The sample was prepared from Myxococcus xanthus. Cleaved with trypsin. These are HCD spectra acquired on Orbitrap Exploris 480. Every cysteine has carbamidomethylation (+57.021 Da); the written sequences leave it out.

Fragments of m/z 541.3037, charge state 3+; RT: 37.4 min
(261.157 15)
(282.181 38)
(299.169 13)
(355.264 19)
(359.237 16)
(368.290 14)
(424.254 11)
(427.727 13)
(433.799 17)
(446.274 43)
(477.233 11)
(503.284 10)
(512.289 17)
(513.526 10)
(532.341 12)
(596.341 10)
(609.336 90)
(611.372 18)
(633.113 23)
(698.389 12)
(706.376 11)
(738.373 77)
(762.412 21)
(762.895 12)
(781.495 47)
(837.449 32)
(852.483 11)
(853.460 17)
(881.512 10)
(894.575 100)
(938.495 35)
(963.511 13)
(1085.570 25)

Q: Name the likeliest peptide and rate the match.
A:
1) AALPALFTVEYSLAR: 99%

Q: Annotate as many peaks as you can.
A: int(ALP) at 282.181; y3 at 359.237; b5 at 424.254; y4 at 446.274; int(FTVE) at 477.233; y5 at 609.336; y6 at 738.373; y7 at 837.449; y8 at 938.495; y9 at 1085.570

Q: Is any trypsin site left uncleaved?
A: None present.